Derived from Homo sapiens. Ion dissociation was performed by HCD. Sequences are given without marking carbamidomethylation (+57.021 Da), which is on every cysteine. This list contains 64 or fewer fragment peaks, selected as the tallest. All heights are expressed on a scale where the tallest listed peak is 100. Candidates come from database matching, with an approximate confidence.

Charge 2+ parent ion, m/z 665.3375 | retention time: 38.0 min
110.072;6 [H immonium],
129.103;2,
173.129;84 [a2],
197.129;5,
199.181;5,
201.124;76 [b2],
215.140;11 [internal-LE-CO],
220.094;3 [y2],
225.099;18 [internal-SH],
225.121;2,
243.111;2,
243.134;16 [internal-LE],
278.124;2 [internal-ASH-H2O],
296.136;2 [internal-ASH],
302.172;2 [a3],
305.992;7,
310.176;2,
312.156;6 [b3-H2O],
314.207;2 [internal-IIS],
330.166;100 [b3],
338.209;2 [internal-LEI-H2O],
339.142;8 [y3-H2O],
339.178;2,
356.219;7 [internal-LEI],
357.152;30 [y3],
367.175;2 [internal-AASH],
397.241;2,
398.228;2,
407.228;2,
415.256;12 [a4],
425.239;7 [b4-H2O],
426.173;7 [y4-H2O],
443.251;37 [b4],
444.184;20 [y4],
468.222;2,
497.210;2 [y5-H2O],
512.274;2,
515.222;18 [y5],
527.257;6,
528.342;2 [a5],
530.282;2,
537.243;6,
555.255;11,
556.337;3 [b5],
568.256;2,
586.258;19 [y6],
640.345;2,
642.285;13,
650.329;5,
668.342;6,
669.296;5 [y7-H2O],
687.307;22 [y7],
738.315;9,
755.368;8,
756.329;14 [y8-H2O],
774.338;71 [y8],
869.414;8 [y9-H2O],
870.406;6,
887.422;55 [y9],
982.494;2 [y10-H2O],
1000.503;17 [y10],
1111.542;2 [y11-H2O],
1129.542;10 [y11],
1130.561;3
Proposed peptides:
1. SLEIISTAASHSN (high)
Modified residues: none | Calculated mass: 1328.6572 Da | Mass error: +2.4 ppm | Explained intensity: 86% | Bond coverage: 10 of 12 | Source protein: FYVE, RhoGEF and PH domain-containing protein 4 (FGD4, Q96M96) | Position in protein: 379-391 | Protein's organism: Homo sapiens | Order not fixed by the main ion series: S1-L2, S12-N13